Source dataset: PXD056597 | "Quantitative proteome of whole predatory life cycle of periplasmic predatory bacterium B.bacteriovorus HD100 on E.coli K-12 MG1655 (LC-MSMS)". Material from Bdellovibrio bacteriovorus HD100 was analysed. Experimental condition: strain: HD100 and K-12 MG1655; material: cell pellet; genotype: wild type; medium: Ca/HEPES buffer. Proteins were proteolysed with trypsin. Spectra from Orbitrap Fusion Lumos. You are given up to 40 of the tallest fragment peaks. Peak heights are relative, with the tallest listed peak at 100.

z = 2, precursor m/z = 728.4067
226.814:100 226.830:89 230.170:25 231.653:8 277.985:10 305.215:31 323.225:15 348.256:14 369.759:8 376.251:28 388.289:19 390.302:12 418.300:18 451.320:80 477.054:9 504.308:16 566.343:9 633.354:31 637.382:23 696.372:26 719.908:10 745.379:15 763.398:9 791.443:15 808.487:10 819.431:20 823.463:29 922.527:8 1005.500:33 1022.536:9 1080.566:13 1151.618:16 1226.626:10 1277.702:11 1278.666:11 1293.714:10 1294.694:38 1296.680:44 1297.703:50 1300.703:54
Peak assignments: 451.32 is y1, 566.34 is y2, 637.38 is y3, 823.46 is y4, 1080.57 is y6, 376.25 is b1, 504.31 is b2, 633.35 is b3, 819.43 is b4, 1005.50 is b6, 348.26 is a1, 305.22 is intact tag
Best candidate: [TMTpro]-AQEWADK[TMTpro]
Conf.: 0.99
Also possible: n/a
Mods: a TMTpro tag on the N-terminus and a TMTpro tag on K7 | Chemical formula: C53[13C]14H104N12[15N]4O19 | Theoretical neutral mass: 1454.8015 Da | Error: -1.8 ppm | Explained intensity: 33% | Bond coverage: 6 of 6 | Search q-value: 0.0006 | Protein's organism: Bdellovibrio bacteriovorus | Neutral mass: 1454.799 Da